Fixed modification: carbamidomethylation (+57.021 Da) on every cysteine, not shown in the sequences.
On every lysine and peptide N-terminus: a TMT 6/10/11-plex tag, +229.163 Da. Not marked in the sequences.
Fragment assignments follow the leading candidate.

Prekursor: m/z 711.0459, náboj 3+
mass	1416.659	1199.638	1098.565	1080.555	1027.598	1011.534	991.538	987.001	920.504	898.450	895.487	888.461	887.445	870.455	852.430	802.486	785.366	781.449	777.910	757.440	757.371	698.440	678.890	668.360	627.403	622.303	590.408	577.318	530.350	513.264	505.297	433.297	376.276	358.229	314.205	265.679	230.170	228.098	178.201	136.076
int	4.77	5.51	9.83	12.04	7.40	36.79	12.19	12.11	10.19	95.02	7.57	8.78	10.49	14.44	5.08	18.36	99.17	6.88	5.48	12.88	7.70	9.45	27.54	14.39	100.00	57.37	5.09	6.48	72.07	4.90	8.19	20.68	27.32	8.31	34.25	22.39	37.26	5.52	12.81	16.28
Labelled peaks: 376.276: y1+ +K | 852.430: y4+ +EEW[Dioxidation] | 887.445: y11++ | 358.229: b1+ +Q | 505.297: b2+ +F | 668.360: b3+ +Y | 781.449: b4+ +I | 895.487: b5+ +N | 577.318: y2-NH3+ | 136.076: Y immonium | 230.170: cleaved tag
Best match: QFYINVEREEW[Dioxidation]K
Certainty: 0.40
Runners-up: other [0.60]
Observed mass: 2130.116 Da

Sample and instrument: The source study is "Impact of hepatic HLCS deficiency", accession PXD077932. The material is from Mus musculus. Experimental condition: run type: fraction series; material: liver; genotype: Hlcs floxed; time: 24 h fasted; tmt mix: eGFP-injected control and iCre-injected Hlcs liver knockout; fraction: 6. The digest was prepared with trypsin. Acquisition details: instrument Orbitrap Fusion Lumos, fragmentation HCD.